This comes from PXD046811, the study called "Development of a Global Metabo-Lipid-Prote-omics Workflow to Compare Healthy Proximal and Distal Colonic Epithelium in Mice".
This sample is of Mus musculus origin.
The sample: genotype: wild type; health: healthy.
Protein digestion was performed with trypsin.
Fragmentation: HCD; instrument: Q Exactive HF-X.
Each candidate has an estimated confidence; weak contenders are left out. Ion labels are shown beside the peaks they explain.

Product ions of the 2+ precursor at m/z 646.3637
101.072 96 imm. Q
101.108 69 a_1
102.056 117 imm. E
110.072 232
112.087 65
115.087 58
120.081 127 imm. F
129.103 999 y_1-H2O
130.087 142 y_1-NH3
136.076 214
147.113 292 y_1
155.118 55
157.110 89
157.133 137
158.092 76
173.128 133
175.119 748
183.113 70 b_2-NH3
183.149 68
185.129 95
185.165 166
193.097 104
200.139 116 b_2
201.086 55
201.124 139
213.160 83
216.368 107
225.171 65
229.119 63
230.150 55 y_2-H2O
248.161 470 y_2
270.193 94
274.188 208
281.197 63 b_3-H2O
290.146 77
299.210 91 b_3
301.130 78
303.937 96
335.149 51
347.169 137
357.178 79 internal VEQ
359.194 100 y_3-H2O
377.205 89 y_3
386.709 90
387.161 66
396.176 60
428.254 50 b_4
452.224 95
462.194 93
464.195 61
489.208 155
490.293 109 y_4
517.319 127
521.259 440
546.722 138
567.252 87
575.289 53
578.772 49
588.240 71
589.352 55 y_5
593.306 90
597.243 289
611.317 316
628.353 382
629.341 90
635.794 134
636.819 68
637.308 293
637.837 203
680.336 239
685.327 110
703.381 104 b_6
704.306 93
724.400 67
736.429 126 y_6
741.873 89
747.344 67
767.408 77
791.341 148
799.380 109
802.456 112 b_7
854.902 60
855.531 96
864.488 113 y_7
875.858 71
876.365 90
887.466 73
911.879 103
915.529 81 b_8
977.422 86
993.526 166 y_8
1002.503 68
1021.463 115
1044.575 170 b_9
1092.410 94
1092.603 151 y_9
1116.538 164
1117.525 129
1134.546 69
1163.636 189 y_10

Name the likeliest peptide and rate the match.
KAVEQFVLETK (0.90)
Another precursor seems to contribute: RLPEDLYNDR, charge 2, m/z 645.82; its peaks: 175.119 y_1 | 270.193 b_2 | 290.146 y_2 | 567.252 y_4 | 611.317 b_5 | 680.336 y_5 | 724.400 b_6 | 887.466 b_7 | 1021.463 y_8 | 1116.538 b_9 | 1134.546 y_9